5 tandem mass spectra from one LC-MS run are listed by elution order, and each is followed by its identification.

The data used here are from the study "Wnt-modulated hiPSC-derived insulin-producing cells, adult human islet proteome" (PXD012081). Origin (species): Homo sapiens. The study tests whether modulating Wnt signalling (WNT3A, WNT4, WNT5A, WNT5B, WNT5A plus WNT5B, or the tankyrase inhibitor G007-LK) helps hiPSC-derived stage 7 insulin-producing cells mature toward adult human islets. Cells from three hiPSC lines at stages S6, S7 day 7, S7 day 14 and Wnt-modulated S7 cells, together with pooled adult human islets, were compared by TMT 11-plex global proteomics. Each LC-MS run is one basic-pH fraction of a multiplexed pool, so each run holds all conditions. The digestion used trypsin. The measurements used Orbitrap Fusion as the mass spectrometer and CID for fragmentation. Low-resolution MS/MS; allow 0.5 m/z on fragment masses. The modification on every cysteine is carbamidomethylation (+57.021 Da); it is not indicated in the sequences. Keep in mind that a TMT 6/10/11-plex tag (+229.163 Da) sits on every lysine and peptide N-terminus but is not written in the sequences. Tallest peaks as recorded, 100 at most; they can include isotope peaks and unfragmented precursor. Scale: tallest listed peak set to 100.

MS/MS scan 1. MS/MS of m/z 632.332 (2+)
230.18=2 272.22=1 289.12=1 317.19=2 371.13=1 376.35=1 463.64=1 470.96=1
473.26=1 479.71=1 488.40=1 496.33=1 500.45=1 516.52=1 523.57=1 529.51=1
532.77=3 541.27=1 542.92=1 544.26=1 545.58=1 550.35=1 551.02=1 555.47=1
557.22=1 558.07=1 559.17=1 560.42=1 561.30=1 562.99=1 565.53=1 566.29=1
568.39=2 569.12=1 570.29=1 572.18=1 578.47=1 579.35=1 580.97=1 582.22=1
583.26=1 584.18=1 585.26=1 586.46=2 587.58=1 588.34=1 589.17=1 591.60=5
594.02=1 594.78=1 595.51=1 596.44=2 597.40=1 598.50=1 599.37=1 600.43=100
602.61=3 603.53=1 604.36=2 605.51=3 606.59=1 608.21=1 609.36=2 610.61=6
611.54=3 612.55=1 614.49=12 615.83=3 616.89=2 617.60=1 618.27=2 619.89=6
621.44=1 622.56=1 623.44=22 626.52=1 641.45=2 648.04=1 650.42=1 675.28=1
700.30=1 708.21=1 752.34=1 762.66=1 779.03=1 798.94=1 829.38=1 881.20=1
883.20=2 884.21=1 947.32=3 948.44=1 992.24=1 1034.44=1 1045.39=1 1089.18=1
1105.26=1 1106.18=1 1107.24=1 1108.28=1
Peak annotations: y8 = 947.32 | b1 = 317.19 | precursor-H2O++ = 623.44 | y8 iso1 = 948.44
Putative peptide: SPGTQEM[Oxidation]LR
Certainty: strong
Mods: oxidation on M7 | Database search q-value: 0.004 | Protein: DNA-directed RNA polymerase I subunit RPA1 (POLR1A, O95602) | Species: Homo sapiens | Neutral mass: 1262.649 Da

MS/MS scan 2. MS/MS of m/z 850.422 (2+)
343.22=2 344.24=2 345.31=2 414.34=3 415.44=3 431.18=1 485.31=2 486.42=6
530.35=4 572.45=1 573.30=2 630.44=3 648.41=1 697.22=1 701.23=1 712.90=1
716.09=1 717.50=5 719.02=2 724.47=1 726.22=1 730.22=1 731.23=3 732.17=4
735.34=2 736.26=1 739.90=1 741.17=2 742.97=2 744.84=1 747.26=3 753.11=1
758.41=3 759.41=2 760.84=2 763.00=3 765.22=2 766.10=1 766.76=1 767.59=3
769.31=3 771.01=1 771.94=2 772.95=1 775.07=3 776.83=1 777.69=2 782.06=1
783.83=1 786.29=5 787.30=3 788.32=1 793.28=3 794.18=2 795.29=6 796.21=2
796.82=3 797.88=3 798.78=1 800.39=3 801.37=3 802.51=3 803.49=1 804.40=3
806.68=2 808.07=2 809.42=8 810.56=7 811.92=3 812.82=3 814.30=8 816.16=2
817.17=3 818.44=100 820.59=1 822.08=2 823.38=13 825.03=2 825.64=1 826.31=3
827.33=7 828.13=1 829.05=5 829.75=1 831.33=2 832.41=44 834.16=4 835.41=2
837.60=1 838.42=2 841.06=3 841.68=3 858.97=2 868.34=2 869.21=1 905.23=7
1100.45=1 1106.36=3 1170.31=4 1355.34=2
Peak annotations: y6 = 795.29 | y9 = 1170.31 | b6 = 905.23 | y4-H2O = 573.30 | y6 iso1 = 796.21
Putative peptide: DGQPYDM[Oxidation]GGSAK
Certainty: strong
Mods: oxidation on M7 | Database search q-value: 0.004 | Protein: ATP-dependent DNA helicase Q5 (RECQL5, O94762) | Species: Homo sapiens | Neutral mass: 1698.829 Da

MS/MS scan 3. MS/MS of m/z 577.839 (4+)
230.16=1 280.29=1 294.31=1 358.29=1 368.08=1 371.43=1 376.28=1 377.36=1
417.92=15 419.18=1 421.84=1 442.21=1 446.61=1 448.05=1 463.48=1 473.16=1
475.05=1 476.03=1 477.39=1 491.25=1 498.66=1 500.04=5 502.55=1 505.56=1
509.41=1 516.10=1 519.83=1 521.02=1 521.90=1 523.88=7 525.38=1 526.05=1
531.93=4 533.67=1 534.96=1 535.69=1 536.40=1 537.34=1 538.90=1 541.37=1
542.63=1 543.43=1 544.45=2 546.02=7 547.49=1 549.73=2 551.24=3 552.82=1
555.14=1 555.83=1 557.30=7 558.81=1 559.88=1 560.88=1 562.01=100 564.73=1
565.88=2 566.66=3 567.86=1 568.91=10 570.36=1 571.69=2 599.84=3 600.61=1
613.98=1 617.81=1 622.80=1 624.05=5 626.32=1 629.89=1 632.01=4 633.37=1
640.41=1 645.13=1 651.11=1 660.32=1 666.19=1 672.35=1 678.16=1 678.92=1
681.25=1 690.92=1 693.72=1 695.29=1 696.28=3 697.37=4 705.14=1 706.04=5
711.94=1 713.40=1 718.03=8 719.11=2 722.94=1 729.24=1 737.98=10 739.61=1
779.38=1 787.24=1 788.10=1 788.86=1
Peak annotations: y5++ = 523.88 | y7++ = 624.05 | b5++ = 531.93 | b7++ = 632.01 | b9++ = 737.98 | y11-H2O+++ = 568.91
Putative peptide: KM[Oxidation]VNDAEPDTKK
Certainty: strong
Mods: oxidation on M2 | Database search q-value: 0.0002 | Protein: ATP-dependent RNA helicase DDX18 (DDX18, Q9NVP1) | Species: Homo sapiens | Neutral mass: 2307.327 Da

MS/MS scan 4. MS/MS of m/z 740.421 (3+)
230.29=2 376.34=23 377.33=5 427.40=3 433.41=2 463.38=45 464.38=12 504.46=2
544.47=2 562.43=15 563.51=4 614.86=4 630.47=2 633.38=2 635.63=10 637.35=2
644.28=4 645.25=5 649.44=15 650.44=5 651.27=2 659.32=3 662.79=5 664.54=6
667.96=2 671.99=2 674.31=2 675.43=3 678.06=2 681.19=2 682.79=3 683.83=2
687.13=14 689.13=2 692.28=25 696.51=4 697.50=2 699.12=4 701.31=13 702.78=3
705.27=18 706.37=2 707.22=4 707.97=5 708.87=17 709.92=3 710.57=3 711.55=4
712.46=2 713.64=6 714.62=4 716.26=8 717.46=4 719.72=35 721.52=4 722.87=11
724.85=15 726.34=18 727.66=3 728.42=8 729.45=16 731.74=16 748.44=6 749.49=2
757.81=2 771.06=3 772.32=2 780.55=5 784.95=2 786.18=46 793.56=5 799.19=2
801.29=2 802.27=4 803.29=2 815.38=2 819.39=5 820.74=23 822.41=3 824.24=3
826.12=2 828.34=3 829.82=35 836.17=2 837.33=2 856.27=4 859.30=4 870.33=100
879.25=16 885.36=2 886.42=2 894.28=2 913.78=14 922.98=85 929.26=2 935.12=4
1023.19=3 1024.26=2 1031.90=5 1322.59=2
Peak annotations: y1 = 376.34 | y2 = 463.38 | y3 = 562.43 | y4 = 649.44 | y5 = 748.44 | y15++ = 870.33 | b11++ = 701.31 | b13++ = 786.18 | b14++ = 829.82 | b15++ = 879.25 | b16++ = 922.98 | y3-H2O = 544.47 | y13-H2O++ = 722.87 | b10-H2O++ = 635.63 | b14-H2O++ = 820.74 | b16-H2O++ = 913.78 | a4 = 729.45 | b11-H2O++ or b11-NH3++ = 692.28 | y13++ or y5-NH3 = 731.74 | y1 iso1 = 377.33 | y2 iso1 = 464.38 | y3 iso1 = 563.51 | y4 iso1 = 650.44 | y5 iso1 = 749.49
Putative peptide: HNLYVAESGSLAVSVSK
Certainty: very strong
Mods: only the fixed ones | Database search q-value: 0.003 | Neutral mass: 2218.241 Da

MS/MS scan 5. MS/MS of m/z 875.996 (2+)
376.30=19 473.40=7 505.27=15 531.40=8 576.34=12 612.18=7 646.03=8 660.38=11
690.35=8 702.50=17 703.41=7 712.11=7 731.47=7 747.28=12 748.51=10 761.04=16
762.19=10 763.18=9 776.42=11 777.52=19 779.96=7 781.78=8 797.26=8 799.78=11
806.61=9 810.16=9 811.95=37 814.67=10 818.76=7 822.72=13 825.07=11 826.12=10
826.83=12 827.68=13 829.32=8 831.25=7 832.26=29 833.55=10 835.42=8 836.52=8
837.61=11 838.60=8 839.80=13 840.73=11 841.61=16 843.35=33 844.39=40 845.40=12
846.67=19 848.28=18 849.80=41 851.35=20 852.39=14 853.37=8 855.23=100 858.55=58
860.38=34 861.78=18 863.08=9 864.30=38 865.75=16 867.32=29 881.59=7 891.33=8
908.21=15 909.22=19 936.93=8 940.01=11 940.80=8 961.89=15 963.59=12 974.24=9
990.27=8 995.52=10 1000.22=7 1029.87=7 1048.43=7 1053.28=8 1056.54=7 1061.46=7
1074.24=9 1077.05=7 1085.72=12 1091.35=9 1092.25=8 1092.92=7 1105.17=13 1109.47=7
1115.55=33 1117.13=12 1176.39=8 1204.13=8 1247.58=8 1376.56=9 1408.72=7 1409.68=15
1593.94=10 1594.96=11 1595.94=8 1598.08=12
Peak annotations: y1 = 376.30 | y2 = 505.27 | y3 = 576.34 | y6 = 843.35 | y7 = 990.27 | y8 = 1091.35 | y11 = 1408.72 | b4 = 660.38 | b5 = 761.04 | b6 = 908.21 | a8 = 1048.43
Putative peptide: IGMETFPAVAEK
Certainty: strong
Mods: only the fixed ones | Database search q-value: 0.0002 | Protein: Telomerase-binding protein EST1A (SMG6, Q86US8) | Species: Homo sapiens | Neutral mass: 1749.977 Da